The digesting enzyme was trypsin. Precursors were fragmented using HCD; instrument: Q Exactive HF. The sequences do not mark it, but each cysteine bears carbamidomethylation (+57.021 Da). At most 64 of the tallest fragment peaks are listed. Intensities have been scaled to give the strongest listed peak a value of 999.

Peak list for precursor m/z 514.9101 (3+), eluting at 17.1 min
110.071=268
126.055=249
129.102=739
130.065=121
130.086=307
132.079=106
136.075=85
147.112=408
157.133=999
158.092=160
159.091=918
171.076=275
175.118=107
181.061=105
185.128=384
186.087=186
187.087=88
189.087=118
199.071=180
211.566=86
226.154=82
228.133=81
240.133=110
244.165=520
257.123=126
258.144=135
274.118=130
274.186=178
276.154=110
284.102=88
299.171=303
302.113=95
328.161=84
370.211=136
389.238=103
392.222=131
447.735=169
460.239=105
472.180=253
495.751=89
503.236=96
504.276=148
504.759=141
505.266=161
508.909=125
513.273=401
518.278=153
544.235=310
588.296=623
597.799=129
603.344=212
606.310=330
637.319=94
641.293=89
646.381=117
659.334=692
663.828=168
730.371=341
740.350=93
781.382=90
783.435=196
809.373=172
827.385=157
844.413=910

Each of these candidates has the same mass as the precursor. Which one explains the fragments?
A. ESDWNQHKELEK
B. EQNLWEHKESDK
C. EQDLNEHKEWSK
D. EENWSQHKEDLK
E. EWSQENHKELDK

Selected: A, ESDWNQHKELEK. For the b and y ions, the match counts are 10 for A, 3 for B, 1 for C, 2 for D and 3 for E.

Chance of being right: 99%
Ion assignments:
mz,ion
110.071,Imm-H
129.102,y1-18
130.086,y1-17
147.112,y1
159.091,Imm-W
189.087,a2
199.071,b2-18
258.144,y2-18
276.154,y2
389.238,y3
392.222,y6^2
447.735,y7-17^2
504.759,y8-17^2
508.909,precursor-18^3
513.273,y8^2
518.278,y4
597.799,y9-17^2
606.310,y9^2
646.381,y5
663.828,y10^2
783.435,y6
Apparently also in the isolation window: AINAAGASEPK, charge 2, m/z 514.77; its peaks: b2 185.128, y2 244.165, b3 299.171, b4 370.211, y4 460.239, y6 588.296, y7 659.334, y8 730.371, y9 844.413